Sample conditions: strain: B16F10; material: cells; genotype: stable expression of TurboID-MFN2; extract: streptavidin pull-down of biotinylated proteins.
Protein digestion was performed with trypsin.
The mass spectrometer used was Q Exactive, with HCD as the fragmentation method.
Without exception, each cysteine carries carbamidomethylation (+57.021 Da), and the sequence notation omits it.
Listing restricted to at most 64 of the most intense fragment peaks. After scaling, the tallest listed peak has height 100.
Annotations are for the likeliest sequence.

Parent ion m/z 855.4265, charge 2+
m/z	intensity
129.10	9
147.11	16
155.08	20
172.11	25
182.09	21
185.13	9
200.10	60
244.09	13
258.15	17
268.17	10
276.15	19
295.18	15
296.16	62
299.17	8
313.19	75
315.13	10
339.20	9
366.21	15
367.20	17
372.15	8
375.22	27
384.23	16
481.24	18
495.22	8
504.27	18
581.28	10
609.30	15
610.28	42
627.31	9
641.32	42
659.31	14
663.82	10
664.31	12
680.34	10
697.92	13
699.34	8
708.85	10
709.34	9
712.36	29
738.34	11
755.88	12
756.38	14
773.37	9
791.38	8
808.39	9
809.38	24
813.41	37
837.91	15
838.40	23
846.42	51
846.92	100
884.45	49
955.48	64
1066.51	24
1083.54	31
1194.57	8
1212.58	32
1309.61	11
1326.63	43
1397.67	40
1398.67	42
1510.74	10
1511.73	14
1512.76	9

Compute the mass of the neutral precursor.
1708.838 Da = 2 × (m/z − 1.00728).

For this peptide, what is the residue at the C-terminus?
The residue is lysine (K).

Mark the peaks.
147.11 (y1); 276.15 (y2); 375.22 (y3); 504.27 (y4); 641.32 (y5); 712.36 (y6); 813.41 (y7); 884.45 (y8); 955.48 (y9); 1083.54 (y10); 1212.58 (y11); 1326.63 (y12); 663.82 (y12^2); 1397.67 (y13); 699.34 (y13^2); 1510.74 (y14); 755.88 (y14^2); 200.10 (b2); 313.19 (b3); 384.23 (b4); 627.31 (b6); 129.10 (y1-18); 258.15 (y2-18); 1066.51 (y10-17); 1194.57 (y11-18); 1309.61 (y12-17); 182.09 (b2-18); 295.18 (b3-18); 296.16 (b3-17); 366.21 (b4-18); 367.20 (b4-17); 481.24 (b5-17); 609.30 (b6-18); 610.28 (b6-17); 738.34 (b7-17); 808.39 (b8-18); 809.38 (b8-17); 659.31 (b13-18^2); 708.85 (b14-18^2); 709.34 (b14-17^2); 773.37 (b15-18^2); 172.11 (a2); 846.42 (p-18^2); 846.92 (p-17^2); 185.13 (AL internal); 244.09 (NE internal); 299.17 (LAN internal); 315.13 (ANE internal); 372.15 (NEQ internal); 495.22 (HEVE internal); 664.31 (y12^2 isotope); 756.38 (y14^2 isotope); 1398.67 (y13 isotope)

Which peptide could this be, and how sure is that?
1. QALANEQAATAHEVEK (confidence 99%)

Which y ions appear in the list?
y1, y2, y3, y4, y5, y6, y7, y8, y9, y10, y11, y12, y13 and y14.

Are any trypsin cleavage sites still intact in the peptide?
There are none.

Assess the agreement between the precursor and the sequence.
Using the theoretical m/z of 855.4263, one obtains an error of +0.2 ppm.

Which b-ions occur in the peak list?
b2, b3, b4 and b6.